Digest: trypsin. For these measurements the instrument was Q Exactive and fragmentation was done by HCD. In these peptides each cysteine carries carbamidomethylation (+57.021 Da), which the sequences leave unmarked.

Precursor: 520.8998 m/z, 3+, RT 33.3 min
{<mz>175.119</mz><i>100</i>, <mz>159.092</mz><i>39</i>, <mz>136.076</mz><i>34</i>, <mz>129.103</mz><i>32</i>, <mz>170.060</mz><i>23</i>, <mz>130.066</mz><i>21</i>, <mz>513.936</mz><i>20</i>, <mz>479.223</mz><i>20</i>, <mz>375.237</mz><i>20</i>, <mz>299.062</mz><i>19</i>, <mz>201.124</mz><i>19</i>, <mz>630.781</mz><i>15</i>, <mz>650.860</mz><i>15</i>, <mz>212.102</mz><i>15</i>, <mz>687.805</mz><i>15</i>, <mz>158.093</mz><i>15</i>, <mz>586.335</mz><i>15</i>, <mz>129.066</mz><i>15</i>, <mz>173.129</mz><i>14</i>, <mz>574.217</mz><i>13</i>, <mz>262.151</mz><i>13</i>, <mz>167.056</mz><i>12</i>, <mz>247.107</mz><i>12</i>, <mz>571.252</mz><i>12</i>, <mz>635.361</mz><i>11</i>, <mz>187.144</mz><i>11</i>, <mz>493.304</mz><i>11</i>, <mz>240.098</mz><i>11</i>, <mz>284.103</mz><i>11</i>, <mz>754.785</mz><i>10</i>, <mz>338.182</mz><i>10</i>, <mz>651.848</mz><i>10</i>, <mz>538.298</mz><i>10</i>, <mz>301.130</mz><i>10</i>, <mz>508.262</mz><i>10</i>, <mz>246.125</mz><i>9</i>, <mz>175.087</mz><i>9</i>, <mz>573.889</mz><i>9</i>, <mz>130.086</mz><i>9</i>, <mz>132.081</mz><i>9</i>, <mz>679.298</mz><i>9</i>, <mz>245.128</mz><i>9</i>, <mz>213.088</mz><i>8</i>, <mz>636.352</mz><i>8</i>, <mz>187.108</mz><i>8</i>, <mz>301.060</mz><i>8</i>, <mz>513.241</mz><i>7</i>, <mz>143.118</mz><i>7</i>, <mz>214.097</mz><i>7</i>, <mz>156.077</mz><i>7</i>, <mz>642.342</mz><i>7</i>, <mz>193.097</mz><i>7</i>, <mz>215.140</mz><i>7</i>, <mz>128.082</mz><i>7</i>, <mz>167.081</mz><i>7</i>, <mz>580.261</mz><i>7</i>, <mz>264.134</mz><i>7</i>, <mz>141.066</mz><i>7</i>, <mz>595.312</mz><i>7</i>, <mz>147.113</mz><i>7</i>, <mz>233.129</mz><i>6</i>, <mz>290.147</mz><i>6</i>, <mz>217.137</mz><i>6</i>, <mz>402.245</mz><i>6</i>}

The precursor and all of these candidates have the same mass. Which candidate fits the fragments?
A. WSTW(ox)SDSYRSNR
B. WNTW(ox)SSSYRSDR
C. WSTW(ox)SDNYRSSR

Candidate B. In terms of matched b and y ions, the counts are 2 for A, 7 for B and 3 for C.

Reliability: high, 90%
Assigned peaks: y1 (175.119), imm(W) (159.092), imm(Y) (136.076), y8++ (479.223), y10++ (630.781), y11++ (687.805), y1-NH3 (158.093), y9-H2O++ (571.252), b2-NH3 (284.103), b2 (301.130), y11-NH3++ (679.298), y9++ (580.261), y2 (290.147)